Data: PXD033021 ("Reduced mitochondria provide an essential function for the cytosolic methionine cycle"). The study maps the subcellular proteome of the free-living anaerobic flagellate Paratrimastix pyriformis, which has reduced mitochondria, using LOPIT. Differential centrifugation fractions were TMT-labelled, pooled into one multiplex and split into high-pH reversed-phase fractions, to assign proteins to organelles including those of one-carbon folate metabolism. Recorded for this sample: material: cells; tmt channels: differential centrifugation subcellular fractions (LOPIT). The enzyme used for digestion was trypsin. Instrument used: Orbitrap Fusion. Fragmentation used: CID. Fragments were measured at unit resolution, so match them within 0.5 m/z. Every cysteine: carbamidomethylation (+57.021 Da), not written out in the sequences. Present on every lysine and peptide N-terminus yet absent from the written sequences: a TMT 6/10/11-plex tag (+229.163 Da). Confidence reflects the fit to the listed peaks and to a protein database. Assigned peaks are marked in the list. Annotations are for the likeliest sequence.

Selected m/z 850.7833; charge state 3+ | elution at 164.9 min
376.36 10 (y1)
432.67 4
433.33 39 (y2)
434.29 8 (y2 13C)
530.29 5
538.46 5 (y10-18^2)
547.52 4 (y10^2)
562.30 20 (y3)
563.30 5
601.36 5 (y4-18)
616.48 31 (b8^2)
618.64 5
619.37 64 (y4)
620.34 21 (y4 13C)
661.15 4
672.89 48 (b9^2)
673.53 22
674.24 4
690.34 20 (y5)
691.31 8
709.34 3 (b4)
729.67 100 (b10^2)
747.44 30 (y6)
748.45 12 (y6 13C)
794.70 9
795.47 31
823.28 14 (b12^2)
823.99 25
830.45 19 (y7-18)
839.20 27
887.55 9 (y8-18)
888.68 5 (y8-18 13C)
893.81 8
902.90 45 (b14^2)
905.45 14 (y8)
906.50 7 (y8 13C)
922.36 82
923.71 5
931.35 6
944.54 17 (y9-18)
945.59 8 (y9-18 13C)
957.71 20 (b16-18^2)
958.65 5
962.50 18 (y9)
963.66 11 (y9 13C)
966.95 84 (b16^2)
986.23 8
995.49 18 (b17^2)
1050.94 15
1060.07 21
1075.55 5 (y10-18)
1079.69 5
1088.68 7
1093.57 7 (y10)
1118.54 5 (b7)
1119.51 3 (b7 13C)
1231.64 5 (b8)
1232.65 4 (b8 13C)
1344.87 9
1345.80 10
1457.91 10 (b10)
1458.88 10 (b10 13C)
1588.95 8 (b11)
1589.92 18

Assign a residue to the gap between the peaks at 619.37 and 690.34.
Observed 70.97, residue mass 71.04, matched to alanine (A).

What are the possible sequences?
YSTQFFDLLLMGGTGAGEGK (prob. 99%)

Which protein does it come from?
EIF5-mimic protein (PAPYR_8504, A0ABQ8UFZ7), residues 66 to 85.

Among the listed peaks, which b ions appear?
b4, b7, b8, b9, b10, b11, b12, b14, b16 and b17.

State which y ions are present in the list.
y1, y2, y3, y4, y5, y6, y8, y9 and y10.